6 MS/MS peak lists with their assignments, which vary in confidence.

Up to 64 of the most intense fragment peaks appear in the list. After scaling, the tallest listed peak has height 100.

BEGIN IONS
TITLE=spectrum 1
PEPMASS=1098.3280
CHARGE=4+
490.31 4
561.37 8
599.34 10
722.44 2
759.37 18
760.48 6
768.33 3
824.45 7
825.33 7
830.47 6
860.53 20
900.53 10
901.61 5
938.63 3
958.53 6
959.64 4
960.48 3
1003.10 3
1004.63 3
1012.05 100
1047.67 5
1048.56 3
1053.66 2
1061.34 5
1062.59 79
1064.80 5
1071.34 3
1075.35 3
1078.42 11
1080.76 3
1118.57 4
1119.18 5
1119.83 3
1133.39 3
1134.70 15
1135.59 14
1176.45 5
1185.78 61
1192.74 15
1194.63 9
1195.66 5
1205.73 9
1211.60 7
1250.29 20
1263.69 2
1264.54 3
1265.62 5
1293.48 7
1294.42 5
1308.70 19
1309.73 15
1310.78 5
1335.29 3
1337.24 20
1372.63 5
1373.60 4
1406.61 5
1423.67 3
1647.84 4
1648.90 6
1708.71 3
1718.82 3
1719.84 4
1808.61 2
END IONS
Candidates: no peptide assigned
Precursor neutral mass: 4389.283 Da

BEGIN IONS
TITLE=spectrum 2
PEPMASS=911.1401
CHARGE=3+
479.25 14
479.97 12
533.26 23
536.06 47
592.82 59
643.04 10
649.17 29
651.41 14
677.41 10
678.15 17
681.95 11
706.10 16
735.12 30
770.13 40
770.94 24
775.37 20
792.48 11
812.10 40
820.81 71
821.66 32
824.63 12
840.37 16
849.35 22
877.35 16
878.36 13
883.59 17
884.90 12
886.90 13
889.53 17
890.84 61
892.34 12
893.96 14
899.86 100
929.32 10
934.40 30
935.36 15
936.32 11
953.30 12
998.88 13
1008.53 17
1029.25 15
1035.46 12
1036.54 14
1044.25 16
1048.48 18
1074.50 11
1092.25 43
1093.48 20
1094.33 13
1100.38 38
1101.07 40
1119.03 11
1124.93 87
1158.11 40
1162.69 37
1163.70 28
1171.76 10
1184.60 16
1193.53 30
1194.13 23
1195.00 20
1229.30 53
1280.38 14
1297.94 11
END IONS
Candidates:
1) (+229.16)-THQFDVLIIGGGATGTGC(+57.02)ALDAATR 99%
Calculated monoisotopic mass: 2730.3962 Da
Precursor mass error: +0.8 ppm
Backbone bonds with an ion: 12 of 24
Protein's organism: Saccharomyces cerevisiae
Precursor neutral mass: 2730.398 Da
Fragment ions:
- 479.25: b6++
- 533.26: y5
- 536.06: b7++
- 592.82: b8++
- 649.17: b9++
- 677.41: b10++
- 706.10: b11++
- 770.13: b13++
- 775.37: y17++
- 820.81: b14++
- 877.35: y8
- 899.86: b16++
- 934.40: y9
- 935.36: y9 M+1
- 1035.46: y10
- 1074.50: y11-H2O
- 1092.25: y11
- 1100.38: b20++
- 1193.53: y12

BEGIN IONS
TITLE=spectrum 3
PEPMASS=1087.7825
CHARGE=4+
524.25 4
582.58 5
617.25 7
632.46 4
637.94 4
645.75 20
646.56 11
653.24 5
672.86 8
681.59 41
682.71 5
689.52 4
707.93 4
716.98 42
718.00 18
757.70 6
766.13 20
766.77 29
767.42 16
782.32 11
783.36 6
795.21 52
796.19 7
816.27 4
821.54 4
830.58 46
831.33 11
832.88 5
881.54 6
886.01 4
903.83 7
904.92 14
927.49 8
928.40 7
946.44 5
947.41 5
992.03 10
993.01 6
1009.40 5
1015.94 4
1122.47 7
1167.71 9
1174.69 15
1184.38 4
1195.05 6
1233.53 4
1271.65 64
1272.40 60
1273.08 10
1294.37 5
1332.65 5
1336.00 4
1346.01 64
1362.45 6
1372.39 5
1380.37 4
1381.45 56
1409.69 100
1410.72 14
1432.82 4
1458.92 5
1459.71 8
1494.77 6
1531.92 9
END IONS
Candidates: no reliable match
Precursor neutral mass: 4347.101 Da

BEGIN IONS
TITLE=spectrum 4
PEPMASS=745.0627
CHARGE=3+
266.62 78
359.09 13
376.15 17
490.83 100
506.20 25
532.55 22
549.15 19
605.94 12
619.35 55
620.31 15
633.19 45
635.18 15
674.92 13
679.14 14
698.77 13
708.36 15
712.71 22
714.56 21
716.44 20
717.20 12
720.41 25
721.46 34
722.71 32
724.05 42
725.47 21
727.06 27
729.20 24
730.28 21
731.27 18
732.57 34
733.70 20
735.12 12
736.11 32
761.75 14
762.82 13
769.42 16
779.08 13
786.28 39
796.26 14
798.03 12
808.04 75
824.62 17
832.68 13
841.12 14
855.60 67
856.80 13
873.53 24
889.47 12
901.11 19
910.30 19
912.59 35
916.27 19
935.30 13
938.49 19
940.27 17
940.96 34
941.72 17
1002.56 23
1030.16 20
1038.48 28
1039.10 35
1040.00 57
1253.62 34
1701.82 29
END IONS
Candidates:
1) (+229.16)-EFIPYC(+57.02)VDSFVDK(+229.16)R 98%
Calculated monoisotopic mass: 2232.1655 Da
Precursor mass error: +0.4 ppm
Backbone bonds with an ion: 6 of 13
Protein's organism: Saccharomyces cerevisiae
Precursor neutral mass: 2232.166 Da
Fragment ions:
- 266.62: y2++
- 490.83: y6++
- 506.20: b2
- 619.35: b3
- 620.31: b3 M+1
- 716.44: b4
- 808.04: y11++
- 855.60: y12-H2O++
- 1030.16: b13++
- 1253.62: b8
- 1701.82: b12

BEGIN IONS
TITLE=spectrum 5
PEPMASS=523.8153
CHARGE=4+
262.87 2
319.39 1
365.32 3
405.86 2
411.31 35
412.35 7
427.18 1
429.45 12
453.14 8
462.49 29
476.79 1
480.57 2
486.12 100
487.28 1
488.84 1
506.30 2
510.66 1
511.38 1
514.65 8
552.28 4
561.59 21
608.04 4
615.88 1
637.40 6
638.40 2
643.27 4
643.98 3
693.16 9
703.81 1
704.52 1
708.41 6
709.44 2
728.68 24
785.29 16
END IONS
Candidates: no confident match
Precursor neutral mass: 2091.232 Da

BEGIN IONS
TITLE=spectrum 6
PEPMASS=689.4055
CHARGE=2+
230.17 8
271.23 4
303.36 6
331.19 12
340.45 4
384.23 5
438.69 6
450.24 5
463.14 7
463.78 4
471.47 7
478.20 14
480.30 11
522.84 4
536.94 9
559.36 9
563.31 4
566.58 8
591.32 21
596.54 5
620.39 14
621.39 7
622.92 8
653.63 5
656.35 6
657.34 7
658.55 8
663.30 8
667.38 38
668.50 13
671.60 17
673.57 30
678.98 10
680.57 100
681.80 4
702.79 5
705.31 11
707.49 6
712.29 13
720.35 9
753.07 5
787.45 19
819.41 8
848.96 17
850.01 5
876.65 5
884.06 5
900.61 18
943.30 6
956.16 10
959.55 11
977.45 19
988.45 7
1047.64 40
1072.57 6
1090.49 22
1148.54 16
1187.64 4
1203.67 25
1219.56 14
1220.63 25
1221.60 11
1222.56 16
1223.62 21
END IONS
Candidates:
1) (+229.16)-TFLNNGTIIR 90%
2) (+229.16)-TFLK(+114.04)LQER 5%
Calculated monoisotopic mass: 1376.7979 Da
Precursor mass error: -1.0 ppm
Backbone bonds with an ion: 8 of 9
Precursor neutral mass: 1376.796 Da
Fragment ions (first sequence):
- 303.36: a1
- 331.19: b1
- 384.23: y3-NH3
- 450.24: a2
- 478.20: b2
- 559.36: y5
- 563.31: a3
- 591.32: b3
- 656.35: y6-NH3
- 673.57: y6
- 680.57: parent-H2O++
- 705.31: b4
- 787.45: y7
- 819.41: b5
- 900.61: y8
- 959.55: b7-H2O
- 977.45: b7
- 1047.64: y9
- 1072.57: b8-H2O
- 1090.49: b8
- 1203.67: b9

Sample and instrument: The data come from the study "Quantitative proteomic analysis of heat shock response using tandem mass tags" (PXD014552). Organism: Saccharomyces cerevisiae. The fragment scans are low resolution (about ±0.5 m/z).